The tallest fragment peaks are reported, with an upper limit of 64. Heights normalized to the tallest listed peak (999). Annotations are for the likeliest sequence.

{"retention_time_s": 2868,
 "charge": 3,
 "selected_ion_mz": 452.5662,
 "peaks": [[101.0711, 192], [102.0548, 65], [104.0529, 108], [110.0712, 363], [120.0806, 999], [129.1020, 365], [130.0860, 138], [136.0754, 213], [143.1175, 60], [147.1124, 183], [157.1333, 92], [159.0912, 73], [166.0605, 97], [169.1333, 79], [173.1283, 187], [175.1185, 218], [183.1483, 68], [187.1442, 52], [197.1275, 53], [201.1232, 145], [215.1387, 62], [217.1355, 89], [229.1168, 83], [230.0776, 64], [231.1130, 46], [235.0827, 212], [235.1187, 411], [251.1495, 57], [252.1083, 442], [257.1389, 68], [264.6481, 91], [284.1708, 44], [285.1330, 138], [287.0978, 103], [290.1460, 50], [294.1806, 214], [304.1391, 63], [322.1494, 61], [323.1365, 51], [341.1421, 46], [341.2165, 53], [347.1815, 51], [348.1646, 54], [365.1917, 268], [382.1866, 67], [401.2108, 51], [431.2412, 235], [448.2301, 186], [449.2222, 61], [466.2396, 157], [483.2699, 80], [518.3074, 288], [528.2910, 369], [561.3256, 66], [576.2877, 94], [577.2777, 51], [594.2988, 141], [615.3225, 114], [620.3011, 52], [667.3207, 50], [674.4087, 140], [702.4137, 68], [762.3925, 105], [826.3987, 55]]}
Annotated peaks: 147.1124 -> y1 | 294.1806 -> y2 | 431.2412 -> y3 | 528.2910 -> y4 | 264.6481 -> y4²⁺ | 615.3225 -> y5 | 762.3925 -> y6 | 252.1083 -> b2 | 365.1917 -> b3 | 466.2396 -> b4 | 594.2988 -> b5 | 129.1020 -> y1-H2O | 130.0860 -> y1-NH3 | 235.0827 -> b2-NH3 | 347.1815 -> b3-H2O | 348.1646 -> b3-NH3 | 448.2301 -> b4-H2O | 576.2877 -> b5-H2O | 187.1442 -> internal LT-CO | 197.1275 -> internal LT-H2O | 215.1387 -> internal LT | 235.1187 -> internal PH | 251.1495 -> internal HL | 257.1389 -> internal HF-CO | 285.1330 -> internal HF | 304.1391 -> internal SPH-H2O | 322.1494 -> internal SPH | 382.1866 -> internal PHF | 101.0711 -> immonium Q | 110.0712 -> immonium H | 120.0806 -> immonium F
Proposed sequence: NHLTQFSPHFK
Reliability: 99%
Runners-up: none
Formula: C63H90N18O16
Explained intensity: 67%
Backbone bonds with an ion: 9 of 10
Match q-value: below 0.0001
Protein's organism: Homo sapiens
Precursor neutral mass: 1354.677 Da
Order not shown by the fragments: N1-H2

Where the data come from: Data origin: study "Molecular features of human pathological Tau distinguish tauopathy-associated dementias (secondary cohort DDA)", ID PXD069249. Sample origin: Homo sapiens. Experimental condition: material: brain tissue, Brodmann area 39; extract: sarkosyl-insoluble fraction; clinical group: progressive supranuclear palsy. The peptides result from digestion with trypsin. Mass spectrometer Q Exactive HF, fragmentation HCD.